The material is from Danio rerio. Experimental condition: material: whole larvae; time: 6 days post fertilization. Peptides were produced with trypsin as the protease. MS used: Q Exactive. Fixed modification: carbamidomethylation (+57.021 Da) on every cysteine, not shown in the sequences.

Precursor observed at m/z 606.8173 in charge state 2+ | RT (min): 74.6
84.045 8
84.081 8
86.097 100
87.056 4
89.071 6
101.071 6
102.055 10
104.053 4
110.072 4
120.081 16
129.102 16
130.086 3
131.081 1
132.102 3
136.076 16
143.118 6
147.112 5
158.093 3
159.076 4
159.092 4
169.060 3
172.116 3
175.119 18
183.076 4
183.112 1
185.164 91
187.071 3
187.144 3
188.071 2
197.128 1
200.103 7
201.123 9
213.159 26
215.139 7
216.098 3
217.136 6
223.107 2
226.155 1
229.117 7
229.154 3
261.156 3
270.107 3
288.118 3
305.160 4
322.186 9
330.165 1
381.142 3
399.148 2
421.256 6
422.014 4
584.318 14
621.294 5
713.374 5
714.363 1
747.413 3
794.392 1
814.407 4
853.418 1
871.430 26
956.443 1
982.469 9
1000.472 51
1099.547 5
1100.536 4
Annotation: y1 +R (175.12); y2 +F (322.19); y3 +V (421.26); y4 +Y (584.32); y6 +TE (814.41); y7 +G (871.43); y8 +E (1000.47); y9 +V (1099.55); b2 +LV (213.16); y1-NH3 (158.09); y2-NH3 (305.16); y7-H2O (853.42); y8-H2O (982.47); a2 (185.16); internal GT-CO (131.08); internal GT (159.08); internal EG-H2O (169.06); internal EG (187.07); internal VE-CO (201.12); internal VE (229.12); internal EGT-H2O (270.11); internal EGT (288.12); imm E-H2O (84.05); imm L/I (86.10); imm E (102.06); imm F (120.08); imm Y (136.08)
Best candidate: LVEGTEYVFR - 99%
Modified residues: none | Theoretical neutral mass: 1211.6186 Da | Mass error: +1.2 ppm | Matched intensity: 75% | Backbone bonds with an ion: 8 of 9 | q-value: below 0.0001 | Protein match: Titin isoform X1 (ttn.2, A0AC58GHF7) | Protein positions: 28592-28601